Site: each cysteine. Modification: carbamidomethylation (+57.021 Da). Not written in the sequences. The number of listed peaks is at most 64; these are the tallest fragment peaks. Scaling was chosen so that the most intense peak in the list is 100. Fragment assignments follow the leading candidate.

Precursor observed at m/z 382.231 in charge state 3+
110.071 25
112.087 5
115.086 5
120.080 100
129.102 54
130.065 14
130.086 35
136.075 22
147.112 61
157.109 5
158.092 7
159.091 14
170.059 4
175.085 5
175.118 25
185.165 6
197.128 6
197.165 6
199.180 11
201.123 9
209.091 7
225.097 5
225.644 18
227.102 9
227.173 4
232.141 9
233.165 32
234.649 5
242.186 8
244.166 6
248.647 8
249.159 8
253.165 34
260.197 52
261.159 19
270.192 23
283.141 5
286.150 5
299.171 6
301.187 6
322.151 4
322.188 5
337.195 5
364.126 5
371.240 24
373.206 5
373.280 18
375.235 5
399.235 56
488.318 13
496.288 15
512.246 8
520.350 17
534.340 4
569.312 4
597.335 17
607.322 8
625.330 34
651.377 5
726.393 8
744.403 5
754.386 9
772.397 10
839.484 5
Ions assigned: immonium F = 120.08, y1 = 147.11, b3 = 399.24, y1-H2O = 129.10, y2 = 260.20, y1-NH3 = 130.09, b2-NH3 = 253.17, b5 = 625.33, int(FI-CO) = 233.17, a3 = 371.24, b2 = 270.19, int(FI) = 261.16, y3 = 373.28, y4 = 520.35, a5 = 597.34, b4 = 496.29, int(IL-CO) = 199.18, b6 = 772.40, int(Q(deam)P) = 227.10, b6-H2O = 754.39, b5-H2O = 607.32, int(RQ(deam)PE) = 512.25, b4++ = 248.65, y2-H2O = 242.19, a6 = 744.40, int(RQ(deam)) = 286.15, immonium R-NH3 = 112.09, int(IL) = 227.17
Ranking:
#1 LRQ(deam)PEFILK | 99%
Modified residues: deamidation on Q3
Chemical formula: C54H89N13O14
Intensity explained: 70%
Bond coverage: 7 of 8
Precursor neutral mass: 1143.671 Da
Residues the ladder does not order: L1-R2

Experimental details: Conditions of this sample: organism: Meandrina meandrites; material: coral nubbin (tissue with skeleton). The peptides result from digestion with trypsin. MS/MS acquired on Orbitrap Fusion Lumos.